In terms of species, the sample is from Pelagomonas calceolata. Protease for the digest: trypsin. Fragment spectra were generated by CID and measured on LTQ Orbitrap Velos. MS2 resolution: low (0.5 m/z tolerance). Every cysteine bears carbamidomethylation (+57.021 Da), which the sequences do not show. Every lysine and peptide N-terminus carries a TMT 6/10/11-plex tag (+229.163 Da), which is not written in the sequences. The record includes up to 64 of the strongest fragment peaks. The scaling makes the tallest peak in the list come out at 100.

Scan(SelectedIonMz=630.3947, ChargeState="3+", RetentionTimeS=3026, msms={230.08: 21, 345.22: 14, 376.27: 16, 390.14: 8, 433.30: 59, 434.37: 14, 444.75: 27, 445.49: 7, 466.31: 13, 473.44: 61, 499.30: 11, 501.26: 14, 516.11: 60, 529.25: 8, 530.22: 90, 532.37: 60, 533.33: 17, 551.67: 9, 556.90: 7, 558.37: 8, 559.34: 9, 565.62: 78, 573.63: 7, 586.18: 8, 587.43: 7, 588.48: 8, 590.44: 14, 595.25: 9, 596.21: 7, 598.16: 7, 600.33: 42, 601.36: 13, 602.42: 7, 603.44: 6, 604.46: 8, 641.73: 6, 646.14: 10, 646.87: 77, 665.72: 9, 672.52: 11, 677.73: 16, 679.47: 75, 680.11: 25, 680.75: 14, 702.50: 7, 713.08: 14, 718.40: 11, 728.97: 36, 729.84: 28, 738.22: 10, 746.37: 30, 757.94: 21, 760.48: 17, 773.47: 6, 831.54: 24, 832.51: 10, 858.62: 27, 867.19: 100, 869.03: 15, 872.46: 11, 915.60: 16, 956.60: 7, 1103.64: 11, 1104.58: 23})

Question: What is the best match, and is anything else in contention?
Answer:
- TKAEGIAEVVGK | confident

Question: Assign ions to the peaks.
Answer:
376.27 y1 +K
433.30 y2 +G
532.37 y3 +V
760.48 y5 +EV
831.54 y6 +A
501.26 y8²⁺ +GI
345.22 b2²⁺ +TK
444.75 b4²⁺ +AE
530.22 b6²⁺ +GI
679.47 b9²⁺ +AEV
728.97 b10²⁺ +V
757.94 b11²⁺ +G
565.62 b7²⁺ or y9²⁺
434.37 y2 iso1
533.33 y3 iso1
832.51 y6 iso1

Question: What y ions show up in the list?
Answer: y1, y2, y3, y5, y6 and y8.